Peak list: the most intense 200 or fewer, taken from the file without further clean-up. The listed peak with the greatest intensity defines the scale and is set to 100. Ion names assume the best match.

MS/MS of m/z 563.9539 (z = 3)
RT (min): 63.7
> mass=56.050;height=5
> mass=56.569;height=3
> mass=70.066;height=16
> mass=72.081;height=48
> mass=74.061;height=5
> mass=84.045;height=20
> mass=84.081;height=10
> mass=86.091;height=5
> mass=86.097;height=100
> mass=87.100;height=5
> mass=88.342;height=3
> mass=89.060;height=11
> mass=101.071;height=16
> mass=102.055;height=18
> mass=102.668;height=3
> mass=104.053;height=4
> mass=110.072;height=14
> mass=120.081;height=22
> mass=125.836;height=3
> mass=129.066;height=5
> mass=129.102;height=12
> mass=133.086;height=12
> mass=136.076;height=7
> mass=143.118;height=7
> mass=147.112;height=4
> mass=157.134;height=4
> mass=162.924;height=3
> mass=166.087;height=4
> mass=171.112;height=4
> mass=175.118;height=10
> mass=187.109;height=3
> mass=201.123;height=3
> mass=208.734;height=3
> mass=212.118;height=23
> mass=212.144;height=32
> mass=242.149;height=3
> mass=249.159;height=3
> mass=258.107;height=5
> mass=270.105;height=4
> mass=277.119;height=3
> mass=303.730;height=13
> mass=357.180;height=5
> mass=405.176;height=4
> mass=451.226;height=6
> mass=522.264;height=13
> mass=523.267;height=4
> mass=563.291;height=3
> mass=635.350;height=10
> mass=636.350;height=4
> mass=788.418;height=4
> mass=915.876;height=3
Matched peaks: [(175.118, "y1 +R"), (451.226, "y3 +FE"), (522.264, "y4 +A"), (635.350, "y5 +L"), (357.180, "b3 +QDL"), (101.071, "a1"), (84.045, "immonium E-H2O"), (86.097, "immonium L/I"), (102.055, "immonium E"), (120.081, "immonium F"), (87.100, "immonium L/I iso1"), (523.267, "y4 iso1"), (636.350, "y5 iso1")]
Possible sequences:
1) QDLQEAEQLLAFER: good
Molecular formula: C73H116N20O26 | Precursor mass error: +1.7 ppm | Explained intensity: 44% | Cleavages seen: 5 of 13 | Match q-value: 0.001 | Organism: Fructobacillus tropaeoli | Measured neutral mass: 1688.840 Da | Residues the ladder does not order: Q1-L3, Q4-L9, F12-E13

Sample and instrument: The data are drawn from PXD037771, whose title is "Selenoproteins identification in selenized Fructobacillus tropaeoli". The sample is from Fructobacillus tropaeoli. The sample: strain: CRL 2034; material: cell-free extract; medium: MRSf; time: 24 h growth; extract: size-exclusion chromatography selenium peak fraction, trypsin digest. Enzyme used for proteolysis: trypsin. How were the spectra acquired? On Q Exactive HF, using HCD.